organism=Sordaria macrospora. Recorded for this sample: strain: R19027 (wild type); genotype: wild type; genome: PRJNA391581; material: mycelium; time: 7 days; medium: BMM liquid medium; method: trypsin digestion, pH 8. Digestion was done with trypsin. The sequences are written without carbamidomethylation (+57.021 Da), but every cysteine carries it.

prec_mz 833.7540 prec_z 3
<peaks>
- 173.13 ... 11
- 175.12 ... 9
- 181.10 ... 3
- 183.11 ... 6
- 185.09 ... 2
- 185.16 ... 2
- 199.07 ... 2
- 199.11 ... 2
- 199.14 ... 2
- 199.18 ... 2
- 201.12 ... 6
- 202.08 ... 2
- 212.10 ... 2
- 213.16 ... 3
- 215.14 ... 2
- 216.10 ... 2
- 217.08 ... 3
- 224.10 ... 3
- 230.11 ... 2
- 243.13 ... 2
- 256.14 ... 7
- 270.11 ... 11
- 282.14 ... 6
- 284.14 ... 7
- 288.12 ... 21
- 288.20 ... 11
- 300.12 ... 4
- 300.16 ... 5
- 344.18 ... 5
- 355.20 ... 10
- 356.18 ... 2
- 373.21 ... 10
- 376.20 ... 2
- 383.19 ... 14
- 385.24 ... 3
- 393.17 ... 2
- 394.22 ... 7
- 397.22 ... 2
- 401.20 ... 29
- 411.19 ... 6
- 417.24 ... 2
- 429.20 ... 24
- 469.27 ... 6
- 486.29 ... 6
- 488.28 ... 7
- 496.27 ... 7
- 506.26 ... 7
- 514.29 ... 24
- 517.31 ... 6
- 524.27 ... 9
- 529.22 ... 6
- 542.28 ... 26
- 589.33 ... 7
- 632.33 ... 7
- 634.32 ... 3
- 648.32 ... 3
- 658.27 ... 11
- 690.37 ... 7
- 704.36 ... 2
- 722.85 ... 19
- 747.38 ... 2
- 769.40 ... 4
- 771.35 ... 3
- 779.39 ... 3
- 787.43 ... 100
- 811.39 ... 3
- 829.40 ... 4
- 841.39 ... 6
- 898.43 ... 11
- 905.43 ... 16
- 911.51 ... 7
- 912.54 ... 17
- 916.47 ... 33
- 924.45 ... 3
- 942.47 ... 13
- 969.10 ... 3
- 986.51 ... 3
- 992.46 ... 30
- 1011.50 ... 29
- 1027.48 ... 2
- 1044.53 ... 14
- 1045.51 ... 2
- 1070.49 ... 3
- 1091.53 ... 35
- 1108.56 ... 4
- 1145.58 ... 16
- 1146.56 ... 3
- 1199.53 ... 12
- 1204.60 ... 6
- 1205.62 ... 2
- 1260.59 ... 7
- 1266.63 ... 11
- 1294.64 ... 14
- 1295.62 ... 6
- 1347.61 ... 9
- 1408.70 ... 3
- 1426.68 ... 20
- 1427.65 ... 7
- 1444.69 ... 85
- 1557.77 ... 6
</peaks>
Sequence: ESALIPTTELPSDTQEPTTAELR, very strong
Modifications: none | Calculated mass: 2498.2388 Da | Mass error: +0.6 ppm | Intensity explained: 62% | Bond coverage: 17 of 22 | From protein: Uncharacterized protein (SMACR_03264, A0A8S8ZXZ5) | Protein positions: 219-241 | Protein's organism: Sordaria macrospora | Measured neutral mass: 2498.240 Da
Labelled peaks:
* 175.12 = y1
* 181.10 = internal-PT-H2O
* 185.09 = internal-PS
* 199.07 = b2-H2O
* 199.11 = internal-PT
* 212.10 = internal-TQ-H2O
* 215.14 = internal-EL-CO
* 217.08 = b2
* 230.11 = internal-TQ
* 243.13 = internal-EL
* 270.11 = b3-H2O
* 282.14 = internal-PTT-H2O
* 288.12 = b3
* 288.20 = y2
* 300.12 = internal-PSD
* 300.16 = internal-PTT
* 344.18 = internal-TEL
* 373.21 = a4
* 383.19 = b4-H2O
* 385.24 = internal-SALI
* 394.22 = y7^2
* 401.20 = b4
* 417.24 = y3
* 429.20 = internal-PTTE
* 486.29 = a5
* 488.28 = y4
* 496.27 = b5-H2O
* 514.29 = b5
* 529.22 = internal-PSDTQ
* 542.28 = internal-PTTEL
* 589.33 = y5
* 658.27 = internal-PSDTQE
* 690.37 = y6
* 722.85 = y13^2
* 779.39 = y14^2
* 787.43 = y7
* 916.47 = y8
* 942.47 = b9
* 1044.53 = y9
* 1145.58 = y10
* 1260.59 = y11
* 1426.68 = y13-H2O
* 1427.65 = y13-NH3
* 1444.69 = y13
* 1557.77 = y14